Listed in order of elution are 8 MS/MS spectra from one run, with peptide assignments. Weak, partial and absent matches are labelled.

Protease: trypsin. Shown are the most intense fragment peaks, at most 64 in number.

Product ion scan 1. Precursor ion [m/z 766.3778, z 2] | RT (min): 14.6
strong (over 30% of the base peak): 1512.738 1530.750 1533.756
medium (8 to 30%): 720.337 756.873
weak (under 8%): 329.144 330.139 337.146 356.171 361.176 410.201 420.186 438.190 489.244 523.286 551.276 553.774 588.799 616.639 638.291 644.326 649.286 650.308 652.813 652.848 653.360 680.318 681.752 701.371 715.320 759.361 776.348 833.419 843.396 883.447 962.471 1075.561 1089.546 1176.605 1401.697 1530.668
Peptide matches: {"EPQTIELAGEC[Carbamidomethyl]RK via the M+1 peak": "99%"}
Formula: C63H107N19O23S
Matched intensity: 44%
Residues the ladder does not order: A8-K13
Marked peaks:
337.15  b3-H2O
438.19  b4-H2O
551.28  b5-H2O
588.80  y10^2+
644.33  y11-NH3^2+
652.85  y11^2+
680.32  b6-H2O
701.37  y12^2+
720.34  y6
756.87  precursor-H2O^2+
833.42  y7
962.47  y8
1075.56  y9
1176.61  y10
1401.70  y12
1530.75  precursor

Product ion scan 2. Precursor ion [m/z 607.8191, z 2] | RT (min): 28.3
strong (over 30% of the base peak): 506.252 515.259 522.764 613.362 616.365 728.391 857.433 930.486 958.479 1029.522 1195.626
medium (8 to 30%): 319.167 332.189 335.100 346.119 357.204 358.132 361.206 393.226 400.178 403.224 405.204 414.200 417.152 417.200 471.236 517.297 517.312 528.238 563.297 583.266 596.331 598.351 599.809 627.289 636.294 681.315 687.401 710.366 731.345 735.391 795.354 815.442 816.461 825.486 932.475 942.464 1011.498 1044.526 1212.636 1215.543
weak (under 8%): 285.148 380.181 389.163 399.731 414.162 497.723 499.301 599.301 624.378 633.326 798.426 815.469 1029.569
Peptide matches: {"ALATEDPLANAK via the M+1 peak": "99%"}
Formula: C52H88N14O19
Matched intensity: 48%
Residues the ladder does not order: A1-L2, P7-L8, N10-K12
Marked peaks:
332.19  y3
346.12  int TED
357.20  b4
403.22  y4
471.24  y9-NH3^2+
506.25  y10-H2O^2+
515.26  y10^2+
563.30  y11-NH3^2+
583.27  b6-H2O
596.33  y6-NH3
613.36  y6
710.37  y7-H2O
728.39  y7
857.43  y8
958.48  y9
1011.50  y10-H2O
1029.52  y10

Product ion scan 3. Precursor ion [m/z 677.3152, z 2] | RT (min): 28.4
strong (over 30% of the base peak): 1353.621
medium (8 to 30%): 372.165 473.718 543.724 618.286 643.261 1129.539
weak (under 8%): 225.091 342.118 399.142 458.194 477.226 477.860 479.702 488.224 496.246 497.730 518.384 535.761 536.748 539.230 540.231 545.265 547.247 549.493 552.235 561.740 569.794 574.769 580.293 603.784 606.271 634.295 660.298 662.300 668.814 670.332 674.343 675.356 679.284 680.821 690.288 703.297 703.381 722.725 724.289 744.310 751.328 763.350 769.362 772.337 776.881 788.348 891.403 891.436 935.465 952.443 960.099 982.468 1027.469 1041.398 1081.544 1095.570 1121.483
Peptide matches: {"SHFFDKETELT": "55%"}
Marked peaks:
372.17  b3
891.40  b7
982.47  y8
1121.48  b9
1129.54  y9
1353.62  precursor

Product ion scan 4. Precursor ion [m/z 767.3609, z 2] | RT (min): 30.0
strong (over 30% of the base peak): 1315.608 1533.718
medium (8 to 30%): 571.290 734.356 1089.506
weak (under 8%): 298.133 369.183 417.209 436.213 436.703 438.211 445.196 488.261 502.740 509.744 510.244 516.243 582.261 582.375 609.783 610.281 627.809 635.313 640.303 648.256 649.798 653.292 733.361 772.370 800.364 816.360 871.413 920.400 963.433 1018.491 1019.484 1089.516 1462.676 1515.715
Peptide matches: {"AFPEAFHYANNPR": "99%"}
Formula: C71H96N20O19
Matched intensity: 82%
Taxon: Homo sapiens
Residues the ladder does not order: A9-R13
Marked peaks:
369.18  y3-NH3
436.21  y7^2+
509.74  y8^2+
510.24  y8^2+ isotope
516.24  b5
571.29  y5
582.26  int PEAFH
609.78  y10^2+
649.80  y11-NH3^2+
734.36  y6
772.37  a7
800.36  b7
871.41  y7
963.43  b8
1018.49  y8
1089.52  y9
1315.61  y11
1462.68  y12
1533.72  precursor

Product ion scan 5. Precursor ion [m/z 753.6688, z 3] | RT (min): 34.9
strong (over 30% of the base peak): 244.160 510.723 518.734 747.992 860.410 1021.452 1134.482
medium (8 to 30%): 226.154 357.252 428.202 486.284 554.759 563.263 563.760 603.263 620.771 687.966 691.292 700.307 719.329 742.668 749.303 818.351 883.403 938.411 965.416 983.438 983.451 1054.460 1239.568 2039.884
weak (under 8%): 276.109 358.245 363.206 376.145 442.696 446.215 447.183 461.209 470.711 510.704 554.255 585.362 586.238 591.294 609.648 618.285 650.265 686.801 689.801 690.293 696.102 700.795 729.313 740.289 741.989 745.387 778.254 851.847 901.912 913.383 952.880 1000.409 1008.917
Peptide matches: {"AFKENEYTAANC[Carbamidomethyl]DC[Carbamidomethyl]VELPK": "99%"}
Formula: C96H147N25O34S2
Matched intensity: 62%
Residues the ladder does not order: A1-E6, Y7-T8, P18-K19
Marked peaks:
226.15  y2-H2O
244.16  y2
357.25  y3
486.28  y4
510.72  y8^2+
518.73  b9-H2O^2+
554.26  b10-H2O^2+
554.76  b10-NH3^2+
563.26  b10^2+
563.76  b10^2+ isotope
585.36  y5
603.26  y10^2+
691.29  b12-H2O^2+
700.31  b12^2+
719.33  b6
745.39  y6
747.99  precursor-NH3^3+
749.30  b13-NH3^2+
860.41  y7
965.42  b8-H2O
983.45  b8
1054.46  b9
1134.48  y9
1239.57  b11

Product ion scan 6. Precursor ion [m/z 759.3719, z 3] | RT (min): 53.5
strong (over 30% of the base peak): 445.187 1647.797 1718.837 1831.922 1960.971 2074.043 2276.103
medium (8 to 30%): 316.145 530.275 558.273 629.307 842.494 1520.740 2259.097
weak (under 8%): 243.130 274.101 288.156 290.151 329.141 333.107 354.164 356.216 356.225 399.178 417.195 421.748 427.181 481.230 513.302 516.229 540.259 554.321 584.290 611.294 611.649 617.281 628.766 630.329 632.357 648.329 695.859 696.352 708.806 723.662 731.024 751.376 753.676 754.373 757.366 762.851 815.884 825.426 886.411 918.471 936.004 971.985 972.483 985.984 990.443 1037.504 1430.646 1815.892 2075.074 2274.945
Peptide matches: {"SDIEIAQECEMQPITKIAEK": "90%"}
Formula: C96H162N24O35S2
Matched intensity: 80%
Residues the ladder does not order: S1-D2, C9-K20
Marked peaks:
288.16  a3
316.15  b3
329.14  int AQE
356.22  int IEI
417.20  a4
427.18  b4-H2O
445.19  b4
530.28  a5
540.26  b5-H2O
558.27  b5
611.29  b6-H2O
629.31  b6
695.86  y12^2+
751.38  y13-H2O^2+
757.37  b7
815.88  y14-NH3^2+
886.41  b8
971.99  y17-H2O^2+
972.48  y17-NH3^2+
1647.80  y14
1718.84  y15
1831.92  y16
1960.97  y17
2074.04  y18
2276.10  precursor

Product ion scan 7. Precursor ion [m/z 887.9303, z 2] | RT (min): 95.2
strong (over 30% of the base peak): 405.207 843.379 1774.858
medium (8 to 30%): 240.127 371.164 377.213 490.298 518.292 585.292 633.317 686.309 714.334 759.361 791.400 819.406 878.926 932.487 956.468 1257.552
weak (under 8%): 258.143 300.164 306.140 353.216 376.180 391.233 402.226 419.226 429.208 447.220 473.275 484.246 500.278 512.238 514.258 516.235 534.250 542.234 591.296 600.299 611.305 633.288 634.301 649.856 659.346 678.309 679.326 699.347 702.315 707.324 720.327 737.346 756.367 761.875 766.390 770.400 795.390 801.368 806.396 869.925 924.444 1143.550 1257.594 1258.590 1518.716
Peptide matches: {"VSAFIDWIEETIASH[Carbamidomethyl]": "70%"}
Marked peaks:
258.14  b3
306.14  int SAF
371.16  y3
377.21  a4
405.21  b4
419.23  int SAFI
429.21  int WIE
447.22  int AFID
484.25  y4
490.30  a5
500.28  b5-H2O
518.29  b5
585.29  y5
633.32  b6
714.33  y6
759.36  y12^2+
791.40  a7
819.41  b7
843.38  y7
878.93  precursor-H2O^2+
932.49  b8
956.47  y8
1257.55  y10
1774.86  precursor

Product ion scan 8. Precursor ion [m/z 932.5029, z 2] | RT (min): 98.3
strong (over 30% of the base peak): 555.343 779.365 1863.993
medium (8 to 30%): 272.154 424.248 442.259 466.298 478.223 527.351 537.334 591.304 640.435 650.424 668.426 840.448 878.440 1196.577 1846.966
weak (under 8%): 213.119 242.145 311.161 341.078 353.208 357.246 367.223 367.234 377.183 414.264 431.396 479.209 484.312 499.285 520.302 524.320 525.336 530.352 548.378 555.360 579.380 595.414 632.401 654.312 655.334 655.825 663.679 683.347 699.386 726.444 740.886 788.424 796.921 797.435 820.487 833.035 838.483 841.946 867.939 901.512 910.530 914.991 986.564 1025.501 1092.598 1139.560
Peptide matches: {"AQLGLLSRFVGMLTDSR": "65%"}
Marked peaks:
478.22  y4
591.30  y5
779.37  y7
878.44  y8
986.56  b9
1025.50  y9
1863.99  precursor